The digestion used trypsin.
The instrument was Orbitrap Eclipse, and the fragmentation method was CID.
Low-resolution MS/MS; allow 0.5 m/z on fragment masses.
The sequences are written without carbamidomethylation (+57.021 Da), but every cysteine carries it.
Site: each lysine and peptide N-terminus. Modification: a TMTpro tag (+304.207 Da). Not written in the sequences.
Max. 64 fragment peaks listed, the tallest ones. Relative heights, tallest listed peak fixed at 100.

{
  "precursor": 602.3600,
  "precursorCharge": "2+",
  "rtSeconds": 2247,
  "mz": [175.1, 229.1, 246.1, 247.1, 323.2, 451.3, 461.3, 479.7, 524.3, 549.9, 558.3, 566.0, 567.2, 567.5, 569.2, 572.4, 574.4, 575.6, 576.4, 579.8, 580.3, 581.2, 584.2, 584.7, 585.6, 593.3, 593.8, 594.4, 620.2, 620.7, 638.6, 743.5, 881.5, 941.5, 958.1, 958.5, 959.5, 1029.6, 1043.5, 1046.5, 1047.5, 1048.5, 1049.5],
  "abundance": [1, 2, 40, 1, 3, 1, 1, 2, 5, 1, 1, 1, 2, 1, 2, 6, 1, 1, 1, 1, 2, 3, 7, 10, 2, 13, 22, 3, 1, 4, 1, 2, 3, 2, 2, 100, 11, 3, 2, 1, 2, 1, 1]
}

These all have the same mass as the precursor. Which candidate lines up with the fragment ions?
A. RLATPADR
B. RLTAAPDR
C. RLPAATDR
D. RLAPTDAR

D, that is, RLAPTDAR. Ion matches (b and y): 5 for A, 5 for B, 5 for C and 8 for D.

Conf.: 0.85
Peak annotations: y1 at 175.1, y2 at 246.1, y7 at 743.5, b6 at 958.5, b7 at 1029.6, precursor-H2O++ at 593.3, b6 M+1 at 959.5